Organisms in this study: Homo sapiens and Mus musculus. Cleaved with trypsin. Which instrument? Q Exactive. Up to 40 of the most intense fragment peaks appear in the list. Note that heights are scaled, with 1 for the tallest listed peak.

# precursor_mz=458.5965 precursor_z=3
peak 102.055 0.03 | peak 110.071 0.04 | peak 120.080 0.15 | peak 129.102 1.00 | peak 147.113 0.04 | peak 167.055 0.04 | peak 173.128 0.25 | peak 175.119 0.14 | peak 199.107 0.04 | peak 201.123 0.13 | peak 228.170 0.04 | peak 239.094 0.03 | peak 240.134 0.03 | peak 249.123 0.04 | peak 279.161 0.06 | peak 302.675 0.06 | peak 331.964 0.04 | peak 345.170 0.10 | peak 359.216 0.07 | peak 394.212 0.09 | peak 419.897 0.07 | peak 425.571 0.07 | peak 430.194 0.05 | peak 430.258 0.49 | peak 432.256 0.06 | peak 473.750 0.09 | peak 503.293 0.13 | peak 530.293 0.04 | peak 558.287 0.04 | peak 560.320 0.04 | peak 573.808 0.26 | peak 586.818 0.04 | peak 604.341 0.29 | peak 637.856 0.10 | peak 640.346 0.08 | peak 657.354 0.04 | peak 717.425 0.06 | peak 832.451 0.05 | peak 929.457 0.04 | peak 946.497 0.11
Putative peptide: VKSLNDITAKER
Confidence: 99%
Chemical formula: C58H104N18O20
Precursor error: +0.2 ppm
Source protein: ATP synthase peripheral stalk subunit OSCP, mitochondrial (ATP5PO, P48047)
Position in protein: 89-100
Organism: Homo sapiens
Precursor neutral mass: 1372.768 Da
Fragment matches:
y5: 604.341
y10(2+): 573.808
y1: 175.119
y4: 503.293
y8: 946.497
y11(2+): 637.856
y8(2+): 473.750
y6(2+): 359.216
y11(3+): 425.571
y3: 432.256
y6: 717.425
y5(2+): 302.675
SLND internal: 430.194
y7: 832.451
b2: 228.170
b6: 657.354
y9(2+): 530.293
imm. E: 102.055